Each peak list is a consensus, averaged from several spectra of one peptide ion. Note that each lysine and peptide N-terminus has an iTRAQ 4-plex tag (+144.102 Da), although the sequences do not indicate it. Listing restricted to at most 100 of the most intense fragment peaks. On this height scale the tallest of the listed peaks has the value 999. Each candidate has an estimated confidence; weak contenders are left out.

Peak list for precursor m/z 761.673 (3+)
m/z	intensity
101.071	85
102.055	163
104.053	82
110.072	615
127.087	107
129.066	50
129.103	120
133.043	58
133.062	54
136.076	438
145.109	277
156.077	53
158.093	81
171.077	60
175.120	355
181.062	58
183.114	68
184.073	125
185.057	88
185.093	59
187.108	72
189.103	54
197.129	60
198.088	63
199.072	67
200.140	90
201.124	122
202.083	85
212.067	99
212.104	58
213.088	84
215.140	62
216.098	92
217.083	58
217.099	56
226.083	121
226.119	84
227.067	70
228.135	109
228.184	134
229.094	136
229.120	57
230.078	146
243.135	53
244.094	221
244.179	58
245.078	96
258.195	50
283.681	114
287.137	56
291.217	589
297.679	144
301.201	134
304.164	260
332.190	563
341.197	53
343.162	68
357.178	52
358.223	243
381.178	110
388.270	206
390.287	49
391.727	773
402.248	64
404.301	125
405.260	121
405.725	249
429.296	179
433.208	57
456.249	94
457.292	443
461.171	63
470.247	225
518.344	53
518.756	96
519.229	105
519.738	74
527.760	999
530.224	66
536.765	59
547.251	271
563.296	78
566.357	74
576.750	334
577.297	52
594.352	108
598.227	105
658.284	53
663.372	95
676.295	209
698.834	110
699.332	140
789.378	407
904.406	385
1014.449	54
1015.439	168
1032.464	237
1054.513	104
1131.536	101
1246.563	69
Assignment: VNVHS[+79.9663]FEDVQDLENEER - confident, 99%
Modified residues: phosphorylation on S5; Chemical formula: C90[13C]3H144N26[15N]O38P; Matched intensity: 63%; Backbone bonds with an ion: 15 of 16; Stretches of unproven order: F6-E7
What each peak is: 527.760 -> b8-H3PO4++, 110.072 -> Imm-H, 332.190 -> b5-H3PO4++, 457.292 -> b3, 789.378 -> y6, 904.406 -> y7, 175.120 -> y1, 576.750 -> b8++, 145.109 -> tag ion, 547.251 -> y4, 304.164 -> y2, 405.725 -> b6-H3PO4++, 358.223 -> b2, 1032.464 -> y8, 470.247 -> b7-H3PO4++, 244.094 -> int(QD), 676.295 -> y5, 429.296 -> a3, 1015.439 -> y8-NH3, 102.055 -> Imm-E, 297.679 -> b4++, 699.332 -> b11-H3PO4++ isotope, 201.124 -> int(DL-CO), 381.178 -> b5++, 698.834 -> b11-H3PO4++, 228.135 -> int(VQ), 594.352 -> b4, 1054.513 -> b8-H3PO4, 1131.536 -> y9, 245.078 -> int(ED), 663.372 -> b5-H3PO4, 456.249 -> int(VQDL), 216.098 -> int(QD-CO), 200.140 -> int(VQ-CO), 101.071 -> Imm-Q, 158.093 -> y1-NH3, 566.357 -> a4, 227.067 -> int(ED-H2O), 1246.563 -> y10, 343.162 -> int(DVQ), 530.224 -> y4-NH3, 215.140 -> int(LE-CO), 244.179 -> b1, 217.083 -> int(ED-CO), 433.208 -> y3, 229.120 -> int(DL), 287.137 -> y2-NH3, 1014.449 -> y8-H2O, 243.135 -> int(LE), 658.284 -> y5-H2O, 341.197 -> b2-NH3, 577.297 -> b9-H3PO4++, 357.178 -> int(QDL)

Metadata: Material from Plasmodium falciparum was analysed. The spectra were recorded with HCD fragmentation.